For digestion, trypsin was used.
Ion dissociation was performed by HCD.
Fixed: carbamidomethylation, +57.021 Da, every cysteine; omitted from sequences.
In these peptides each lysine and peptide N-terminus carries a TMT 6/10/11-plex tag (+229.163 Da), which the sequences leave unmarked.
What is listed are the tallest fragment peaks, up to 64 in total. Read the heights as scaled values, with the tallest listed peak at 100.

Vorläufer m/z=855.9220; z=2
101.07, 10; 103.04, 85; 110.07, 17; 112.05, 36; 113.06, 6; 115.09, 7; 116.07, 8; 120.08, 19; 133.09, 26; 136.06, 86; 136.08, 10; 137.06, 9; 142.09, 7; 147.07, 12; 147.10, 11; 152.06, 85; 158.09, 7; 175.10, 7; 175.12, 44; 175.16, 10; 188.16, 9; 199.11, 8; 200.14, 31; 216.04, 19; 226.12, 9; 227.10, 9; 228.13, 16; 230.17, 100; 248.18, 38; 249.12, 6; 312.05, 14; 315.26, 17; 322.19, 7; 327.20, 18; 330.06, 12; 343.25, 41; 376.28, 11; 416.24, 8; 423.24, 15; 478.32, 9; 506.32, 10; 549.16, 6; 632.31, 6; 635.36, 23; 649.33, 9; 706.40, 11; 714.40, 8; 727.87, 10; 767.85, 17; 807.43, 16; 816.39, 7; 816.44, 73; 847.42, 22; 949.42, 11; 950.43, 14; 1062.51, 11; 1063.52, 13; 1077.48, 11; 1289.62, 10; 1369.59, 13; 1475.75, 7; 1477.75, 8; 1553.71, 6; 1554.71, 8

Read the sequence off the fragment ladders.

For the precursor at m/z 855.9220 in charge state 2+, the neutral mass is 1709.829 Da.

The y ions, taken from the C-terminus, build up from water plus a proton (19.018):
y1 175.12: +156.10 = R
y2 322.19: +147.07 = F
y3 423.24: +101.05 = T
y5 649.33: +226.09 = possibly E + P
Last y ion to whole peptide (MH+): 1061.51 = an unassigned stretch

b series (read from the N-terminus; start 1.007, a proton):
b1 343.25: +342.24 = L/I with the terminal +229.16
b2 506.32: +163.07 = Y
b3 635.36: +129.04 = E
b4 706.40: +71.04 = A
b5 949.42: +243.02 = Y(+79.97)
b6 1062.51: +113.09 = L/I

The steps fix LYEAY(ph)L(226.09 Da)TFR, where a mass stands for residues that they leave open. Read L as L or I.

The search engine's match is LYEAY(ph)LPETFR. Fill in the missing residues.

226.09 = PE (calculated 226.095)
The peptide's calculated mass is 1709.827 Da.

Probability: 0.99
Explained peaks: 120.08 immonium F | 136.08 immonium Y | 158.09 y1-NH3 | 175.12 y1 | 216.04 immonium Y(ph) | 230.17 tag ion | 315.26 a1 | 322.19 y2 | 343.25 b1 | 423.24 y3 | 478.32 a2 | 506.32 b2 | 632.31 y5-NH3 | 635.36 b3 | 649.33 y5 | 706.40 b4 | 949.42 b5 | 1062.51 b6 | 1063.52 b6 M+1